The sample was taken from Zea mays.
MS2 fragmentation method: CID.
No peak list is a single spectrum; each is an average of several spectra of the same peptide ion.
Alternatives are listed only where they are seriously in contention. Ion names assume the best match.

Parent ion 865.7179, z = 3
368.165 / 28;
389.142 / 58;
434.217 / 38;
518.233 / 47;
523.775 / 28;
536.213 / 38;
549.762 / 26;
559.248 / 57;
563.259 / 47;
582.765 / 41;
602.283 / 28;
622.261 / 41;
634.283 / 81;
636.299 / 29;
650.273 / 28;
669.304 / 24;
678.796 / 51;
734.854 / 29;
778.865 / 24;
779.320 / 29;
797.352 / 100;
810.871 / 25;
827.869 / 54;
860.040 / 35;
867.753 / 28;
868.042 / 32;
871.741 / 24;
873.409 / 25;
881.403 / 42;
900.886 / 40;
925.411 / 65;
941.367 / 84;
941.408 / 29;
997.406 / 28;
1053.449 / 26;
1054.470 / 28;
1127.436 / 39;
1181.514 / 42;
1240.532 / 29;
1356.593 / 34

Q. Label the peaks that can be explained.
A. y3+ (434.217); y4+ (563.259); y5+ (634.283); y6+ (797.352); y7+ (925.411); y8+ (1053.449); y9+ (1181.514); y12++ (734.854); y13++ (827.869); b3+ (389.142); b4+ (536.213); b5+ (650.273); b7+ (941.367); b8+ (1127.436); b9+ (1240.532); y6-H2O+ (779.320); y8-H2O++ (518.233); y9-NH3++ (582.765); y11-H2O++ (669.304); y14-NH3++ (900.886); a5+ (622.261); precursor-NH3+++ (860.040); y8+ M+1 (1054.470)

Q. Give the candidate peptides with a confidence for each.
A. MEQFNQYWISSQQQYAEMQR
Confidence: near certain

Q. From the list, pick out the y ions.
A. y3, y4, y5, y6, y7, y8, y9, y12 and y13.

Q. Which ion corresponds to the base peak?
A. The peak at m/z 797.352 is the ion y6+, which here means the last 6 residues (YAEMQR), charge 1+.

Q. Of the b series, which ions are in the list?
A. b3, b4, b5, b7, b8 and b9.

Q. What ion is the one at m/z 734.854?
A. The peak at m/z 734.854 belongs to y12++, i.e. the last 12 residues (ISSQQQYAEMQR), charge 2+.